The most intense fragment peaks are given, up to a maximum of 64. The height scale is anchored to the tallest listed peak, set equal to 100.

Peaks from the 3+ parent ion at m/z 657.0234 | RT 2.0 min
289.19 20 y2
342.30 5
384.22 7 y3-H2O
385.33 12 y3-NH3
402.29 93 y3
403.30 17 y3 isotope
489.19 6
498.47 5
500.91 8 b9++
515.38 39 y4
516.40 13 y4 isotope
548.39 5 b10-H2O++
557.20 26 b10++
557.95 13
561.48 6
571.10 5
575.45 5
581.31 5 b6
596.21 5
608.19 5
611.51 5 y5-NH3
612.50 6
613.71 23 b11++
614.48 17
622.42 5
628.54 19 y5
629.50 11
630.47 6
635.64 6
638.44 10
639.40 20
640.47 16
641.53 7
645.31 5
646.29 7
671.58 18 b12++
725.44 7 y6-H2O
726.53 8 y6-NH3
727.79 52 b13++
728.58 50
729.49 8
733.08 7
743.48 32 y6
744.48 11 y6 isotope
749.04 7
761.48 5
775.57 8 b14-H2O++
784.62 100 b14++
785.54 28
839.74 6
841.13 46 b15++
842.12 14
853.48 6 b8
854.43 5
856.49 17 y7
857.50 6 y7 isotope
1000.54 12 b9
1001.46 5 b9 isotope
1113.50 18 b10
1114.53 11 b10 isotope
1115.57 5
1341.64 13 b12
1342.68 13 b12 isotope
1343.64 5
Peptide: TPPVGEEE(me)FLLDLLINR
Posterior probability: 60%
Close rivals: TPPVGEE(me)EFLLDLLINR 25%
The doubt is over which residue is modified.
Neutral mass: 1968.048 Da

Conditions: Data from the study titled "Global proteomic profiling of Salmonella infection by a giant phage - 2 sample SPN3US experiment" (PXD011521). The protein sample was treated with trypsin for digestion. The data come from LTQ Orbitrap Velos. Low-resolution MS/MS; allow 0.5 m/z on fragment masses.